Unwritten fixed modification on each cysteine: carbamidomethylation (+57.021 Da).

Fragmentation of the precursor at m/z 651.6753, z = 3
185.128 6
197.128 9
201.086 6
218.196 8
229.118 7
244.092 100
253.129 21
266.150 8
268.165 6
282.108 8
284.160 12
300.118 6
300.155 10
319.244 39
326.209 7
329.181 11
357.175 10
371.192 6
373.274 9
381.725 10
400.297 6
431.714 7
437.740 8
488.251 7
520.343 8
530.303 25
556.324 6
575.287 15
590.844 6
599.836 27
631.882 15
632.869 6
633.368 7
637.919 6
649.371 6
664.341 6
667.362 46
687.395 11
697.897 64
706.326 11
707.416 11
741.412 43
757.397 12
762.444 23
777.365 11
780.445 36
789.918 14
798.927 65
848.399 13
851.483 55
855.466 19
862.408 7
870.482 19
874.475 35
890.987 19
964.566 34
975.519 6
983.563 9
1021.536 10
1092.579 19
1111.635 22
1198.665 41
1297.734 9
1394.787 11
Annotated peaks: 530.303: y4, 667.362: y5 +H, 780.445: y6 +L, 851.483: y7 +A, 964.566: y8 +L, 1111.635: y9 +F, 556.324: y9²⁺, 1198.665: y10 +S, 599.836: y10²⁺, 1297.734: y11 +V, 649.371: y11²⁺, 1394.787: y12 +P, 697.897: y12²⁺, 741.412: y13²⁺ +S, 798.927: y14²⁺ +D, 855.466: y15²⁺ +I, 890.987: y16²⁺ +A, 244.092: b2 +[+43.0058]-EA, 357.175: b3 +I, 789.918: y14-H2O²⁺, 329.181: a3, 185.128: int(AI), 197.128: int(PV), 229.118: int(ID), 266.150: int(SPV-H2O), 282.108: int(DSP-H2O), 284.160: int(SPV), 300.118: int(DSP), 300.155: int(AID), 371.192: int(SPVS)
Interpretation: [+43.0058]-EAIDSPVSFLALHNQIR (prob. 99%)
Chemical formula: C86H137N25O27 | Calculated mass: 1952.0116 Da | Intensity explained: 65% | Cleavages seen: 13 of 16 | Residues the ladder does not order: N14-R17

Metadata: organism=Homo sapiens. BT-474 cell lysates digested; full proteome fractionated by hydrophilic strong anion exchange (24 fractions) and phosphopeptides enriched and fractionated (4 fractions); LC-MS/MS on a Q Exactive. Digestion was done with trypsin. The fragments were produced by HCD.